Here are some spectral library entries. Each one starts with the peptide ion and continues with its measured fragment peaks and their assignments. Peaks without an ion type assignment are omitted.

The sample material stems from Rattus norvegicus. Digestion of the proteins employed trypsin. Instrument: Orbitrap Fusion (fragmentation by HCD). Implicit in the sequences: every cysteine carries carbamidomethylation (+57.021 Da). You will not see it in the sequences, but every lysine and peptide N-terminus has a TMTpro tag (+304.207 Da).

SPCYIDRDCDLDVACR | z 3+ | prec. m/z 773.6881
136.0757	17	Y immonium
157.1083	2	y1-H2O
158.0923	9	y1-NH3
175.1189	31	y1
230.0956	8	int(PC-CO)
232.0749	5	int(AC)
258.0907	12	int(PC)
305.2142	12	cleaved tag
318.1227	21	y2-NH3
331.1432	3	int(VAC)
335.1495	10	y2
364.2508	4	a1
389.1601	9	y3-NH3
392.2461	24	b1
406.1864	10	y3
421.1538	8	int(PCY)
488.2288	4	y4-NH3
505.2548	100	y4
547.1924	6	int(DRDC)
603.2562	3	y5-NH3
620.2817	9	y5
621.3323	2	a3
631.7667	2	y10-NH3²⁺
640.2792	18	y10²⁺
649.2640	4	int(PCYID)
649.3293	11	b3
733.3658	31	y6
784.3979	3	a4
793.8462	7	b10²⁺
812.3928	6	b4
848.3931	3	y7
907.9037	17	b12²⁺
925.4735	3	b5
1008.4221	10	y8
1105.4375	2	y9-H2O
1123.4487	9	y9
1377.5480	3	y11-NH3
ID confidence: 0.99

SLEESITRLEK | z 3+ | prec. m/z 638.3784
305.2141	83	cleaved tag
364.2510	12	a1
392.2457	88	b1
434.2928	12	y1-NH3
451.3195	100	y1
477.3354	16	a2
487.3200	11	b2-H2O
505.3300	53	b2
532.3430	9	y6²⁺
562.3521	20	y2-H2O
575.8593	33	y7²⁺
580.3618	59	y2
606.3772	12	a3
610.8426	12	b8²⁺
634.3729	89	b3
640.3812	15	y8²⁺
693.4479	44	y3
731.9068	11	b10²⁺
735.4193	11	a4
763.4152	76	b4
832.4364	34	b5-H2O
850.4475	52	b5
945.5208	17	b6-H2O
963.5281	12	b6
1150.7103	11	y7
ID confidence: 0.99

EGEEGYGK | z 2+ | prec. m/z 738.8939
187.0711	8	int(GE)
305.2139	77	cleaved tag
406.2618	44	a1
434.2565	88	b1
451.3190	61	y1
491.2781	20	b2
508.3409	100	y2
592.3278	27	a3
620.3206	58	b3
671.4033	30	y3
721.3687	27	a4
728.4259	81	y4
749.3629	79	b4
806.3843	48	b5
839.4559	12	y5-H2O
857.4687	37	y5
941.4529	32	a6
969.4467	45	b6
1026.4672	15	b7
1043.5337	40	y7
ID confidence: 0.99